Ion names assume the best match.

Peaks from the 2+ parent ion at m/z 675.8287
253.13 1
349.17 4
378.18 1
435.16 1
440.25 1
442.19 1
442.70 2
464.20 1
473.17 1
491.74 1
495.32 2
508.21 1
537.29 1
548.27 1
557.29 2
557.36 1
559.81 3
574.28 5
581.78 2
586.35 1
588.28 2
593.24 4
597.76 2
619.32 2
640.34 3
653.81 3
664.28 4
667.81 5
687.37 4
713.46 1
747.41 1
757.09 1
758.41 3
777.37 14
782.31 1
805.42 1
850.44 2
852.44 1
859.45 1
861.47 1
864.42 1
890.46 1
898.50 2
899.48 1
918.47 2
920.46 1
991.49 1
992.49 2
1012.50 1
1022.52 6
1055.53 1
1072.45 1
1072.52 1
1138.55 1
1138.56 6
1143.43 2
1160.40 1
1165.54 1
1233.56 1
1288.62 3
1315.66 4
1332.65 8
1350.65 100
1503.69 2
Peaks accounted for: 349.17 is y3, 464.20 is y4, 593.24 is y5, 664.28 is y6, 777.37 is y7, 991.49 is y8, 1138.56 is y9, 574.28 is b4, 687.37 is b5, 758.41 is b6, 1350.65 is precursor
Potential peptides: {"DPFK(+86.04)LAEDSDK": "90%"}
Modified residues: hydroxyisobutyrylation on K4 | Elemental formula: C59H91N13O23 | Calculated monoisotopic mass: 1349.6351 Da | Precursor mass error: +5.7 ppm | Share of listed intensity explained: 60%

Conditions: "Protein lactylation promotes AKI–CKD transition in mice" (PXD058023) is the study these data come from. Organism(s): Mus musculus. Sample details: material: kidney. The protease used was trypsin. Instrument of acquisition: timsTOF Pro. Note that fragments of known charge are reported as if singly charged.